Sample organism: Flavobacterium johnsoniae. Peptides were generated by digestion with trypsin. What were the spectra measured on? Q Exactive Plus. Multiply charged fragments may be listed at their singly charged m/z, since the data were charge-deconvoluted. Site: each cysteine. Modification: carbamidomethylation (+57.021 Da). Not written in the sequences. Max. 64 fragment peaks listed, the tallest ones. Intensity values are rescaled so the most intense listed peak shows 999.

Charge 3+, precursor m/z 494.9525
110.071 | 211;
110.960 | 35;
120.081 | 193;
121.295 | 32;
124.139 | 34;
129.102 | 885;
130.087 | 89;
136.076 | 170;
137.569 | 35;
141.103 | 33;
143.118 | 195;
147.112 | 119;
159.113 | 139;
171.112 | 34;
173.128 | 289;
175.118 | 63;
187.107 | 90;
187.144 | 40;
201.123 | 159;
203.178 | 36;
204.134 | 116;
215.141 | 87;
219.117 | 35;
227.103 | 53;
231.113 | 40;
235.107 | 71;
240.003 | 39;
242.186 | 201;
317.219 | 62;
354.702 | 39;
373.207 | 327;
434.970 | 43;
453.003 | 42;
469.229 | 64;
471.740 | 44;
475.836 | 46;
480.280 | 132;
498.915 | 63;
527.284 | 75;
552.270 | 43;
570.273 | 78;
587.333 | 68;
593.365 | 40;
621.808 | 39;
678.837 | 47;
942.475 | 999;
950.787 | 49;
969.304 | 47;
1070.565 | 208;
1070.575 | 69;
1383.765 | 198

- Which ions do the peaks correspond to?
  y1 = 147.112, y3 = 373.207, y5 = 587.333, y8 = 942.475, y8++ = 471.740, y9 = 1070.575, y12 = 1383.765, b2 = 187.107, y1-H2O = 129.102, y1-NH3 = 130.087, a2 = 159.113, int(PEEI) = 469.229, int(PEEIT) = 570.273

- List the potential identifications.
  * VSILKPEEITPEK - 0.99

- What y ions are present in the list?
  y1, y3, y5, y8, y9 and y12.

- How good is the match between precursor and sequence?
  By calculation the m/z is 494.9520, which means an error of +1.1 ppm.